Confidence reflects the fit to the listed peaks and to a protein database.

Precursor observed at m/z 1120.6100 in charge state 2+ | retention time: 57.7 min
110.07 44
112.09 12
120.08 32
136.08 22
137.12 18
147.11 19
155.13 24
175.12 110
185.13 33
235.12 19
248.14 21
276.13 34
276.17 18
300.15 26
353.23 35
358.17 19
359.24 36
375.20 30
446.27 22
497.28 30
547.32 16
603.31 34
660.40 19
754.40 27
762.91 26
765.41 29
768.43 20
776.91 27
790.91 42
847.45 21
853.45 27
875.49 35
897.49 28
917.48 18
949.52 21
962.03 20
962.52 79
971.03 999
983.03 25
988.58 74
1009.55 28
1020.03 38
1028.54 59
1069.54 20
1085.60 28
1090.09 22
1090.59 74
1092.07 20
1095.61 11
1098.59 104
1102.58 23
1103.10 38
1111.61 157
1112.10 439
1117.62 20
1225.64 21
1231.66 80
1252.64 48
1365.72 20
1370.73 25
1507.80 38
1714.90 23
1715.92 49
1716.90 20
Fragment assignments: {"110.07": "imm H", "112.09": "imm R-17", "120.08": "imm F", "175.12": "y1", "185.13": "b2", "276.17": "y2", "300.15": "b3", "446.27": "y4", "547.32": "y5", "603.31": "b6", "660.40": "y6", "754.40": "y14-17^2", "762.91": "y14^2", "790.91": "b15^2", "847.45": "b16^2", "853.45": "b8", "875.49": "y9", "897.49": "y17^2", "917.48": "b18-18^2", "962.03": "y18-18^2", "962.52": "y18-17^2", "971.03": "y18^2", "983.03": "b19^2", "988.58": "y10", "1009.55": "b9", "1020.03": "y19-17^2", "1028.54": "y19^2", "1111.61": "parent-18^2", "1112.10": "parent-17^2", "1117.62": "y11", "1231.66": "y12", "1252.64": "b11", "1365.72": "b12", "1370.73": "y13-17", "1507.80": "y14-17"}
Interpretation: LADFGVLHRNELSGALTGLTR (0.99)
Formula: C98H162N30O30; Precursor error: -0.8 ppm; Bond coverage: 15 of 20; Source protein: Threonine--tRNA ligase 1, cytoplasmic (TARS1, P26639); Precursor neutral mass: 2239.205 Da; Order taken from the database: L1-A2, G5-V6, S13-A15, G18-L19

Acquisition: Species of origin: Homo sapiens. Sample details: strain: HEK293; material: cells; extract: total proteome; method: SILAC labelling; fraction: 12. Protein cleavage by trypsin. Dissociation method: HCD.